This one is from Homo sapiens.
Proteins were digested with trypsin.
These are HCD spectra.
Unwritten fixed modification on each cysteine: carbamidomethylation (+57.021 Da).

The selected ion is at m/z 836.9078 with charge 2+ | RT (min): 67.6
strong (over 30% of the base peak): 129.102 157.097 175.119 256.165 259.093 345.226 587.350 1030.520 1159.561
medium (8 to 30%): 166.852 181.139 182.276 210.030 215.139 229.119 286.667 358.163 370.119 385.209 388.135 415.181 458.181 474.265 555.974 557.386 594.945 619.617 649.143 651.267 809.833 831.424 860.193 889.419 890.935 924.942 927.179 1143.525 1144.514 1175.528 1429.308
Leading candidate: [+43.0058]-IVEEEAQEDLEGLR (prob. 99%)
Elemental formula: C69H113N19O29
Explained intensity: 61%
Source protein: Apolipoprotein B receptor (APOBR, Q0VD83)
Stretches of unproven order: A6-Q7, E8-D9, G12-L13
Matched peaks:
| m/z | ion |
|---|---|
| 129.102 | a1 |
| 157.097 | b1 |
| 175.119 | y1 |
| 229.119 | int VE |
| 256.165 | b2 |
| 259.093 | int EE |
| 345.226 | y3 |
| 358.163 | int VEE |
| 385.209 | b3 |
| 388.135 | int EEE |
| 415.181 | int DLEG |
| 474.265 | y4 |
| 587.350 | y5 |
| 831.424 | y7 |
| 1030.520 | y9 |
| 1159.561 | y10 |